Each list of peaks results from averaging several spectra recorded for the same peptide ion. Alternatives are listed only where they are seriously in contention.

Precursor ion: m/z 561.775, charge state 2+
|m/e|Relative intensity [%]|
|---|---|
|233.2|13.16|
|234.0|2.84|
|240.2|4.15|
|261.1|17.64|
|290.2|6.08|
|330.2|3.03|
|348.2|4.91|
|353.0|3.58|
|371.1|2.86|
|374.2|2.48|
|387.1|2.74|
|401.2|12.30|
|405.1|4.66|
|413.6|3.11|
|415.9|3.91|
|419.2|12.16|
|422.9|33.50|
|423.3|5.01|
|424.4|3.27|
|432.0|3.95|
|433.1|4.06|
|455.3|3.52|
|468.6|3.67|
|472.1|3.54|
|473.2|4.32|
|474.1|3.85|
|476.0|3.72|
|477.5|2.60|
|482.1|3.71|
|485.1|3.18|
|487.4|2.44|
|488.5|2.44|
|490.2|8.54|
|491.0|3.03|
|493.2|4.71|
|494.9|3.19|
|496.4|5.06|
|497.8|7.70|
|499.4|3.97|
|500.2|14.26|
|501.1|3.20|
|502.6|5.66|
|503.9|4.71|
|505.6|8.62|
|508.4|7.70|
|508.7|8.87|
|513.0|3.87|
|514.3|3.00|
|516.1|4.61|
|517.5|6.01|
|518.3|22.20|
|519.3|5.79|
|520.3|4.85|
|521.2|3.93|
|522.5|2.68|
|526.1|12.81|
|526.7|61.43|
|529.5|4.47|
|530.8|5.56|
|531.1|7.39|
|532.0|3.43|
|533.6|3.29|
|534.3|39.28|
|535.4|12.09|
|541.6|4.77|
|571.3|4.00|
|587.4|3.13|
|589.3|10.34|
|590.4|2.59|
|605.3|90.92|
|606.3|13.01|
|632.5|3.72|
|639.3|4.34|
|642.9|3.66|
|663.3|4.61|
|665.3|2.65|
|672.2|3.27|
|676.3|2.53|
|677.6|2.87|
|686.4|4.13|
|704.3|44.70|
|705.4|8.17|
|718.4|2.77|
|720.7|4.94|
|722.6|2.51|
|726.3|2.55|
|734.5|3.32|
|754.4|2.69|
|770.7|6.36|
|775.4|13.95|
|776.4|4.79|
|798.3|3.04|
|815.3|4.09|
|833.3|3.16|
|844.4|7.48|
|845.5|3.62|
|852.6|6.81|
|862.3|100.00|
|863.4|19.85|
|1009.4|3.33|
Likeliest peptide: IFSAVADEDR
Estimated confidence: confident, 99%
Modified residues: none
Formula: C48H75N13O18
Calculated mass: 1121.5353 Da
Intensity explained: 59%
Cleavages seen: 7 of 9
Peak assignments: [(290.2, "y2 +DR"), (534.3, "y4 +DE"), (605.3, "y5 +A"), (704.3, "y6 +V"), (775.4, "y7 +A"), (862.3, "y8 +S"), (1009.4, "y9 +F"), (261.1, "b2 +IF"), (348.2, "b3 +S"), (518.3, "b5 +AV"), (589.3, "b6 +A"), (833.3, "b8 +DE"), (844.4, "y8-H2O"), (422.9, "y8-H2O²⁺"), (330.2, "b3-H2O"), (500.2, "b5-H2O"), (571.3, "b6-H2O"), (233.2, "a2"), (401.2, "b4-H2O or y3-H2O"), (419.2, "y3 or b4"), (501.1, "b5-H2O isotope"), (519.3, "b5 isotope"), (535.4, "y4 isotope"), (590.4, "b6 isotope"), (606.3, "y5 isotope"), (705.4, "y6 isotope"), (776.4, "y7 isotope"), (845.5, "y8-H2O isotope"), (863.4, "y8 isotope")]

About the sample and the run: Species sampled: Schizosaccharomyces pombe. Ions fragmented via CID. Expect fragment mass errors of up to 0.5 m/z.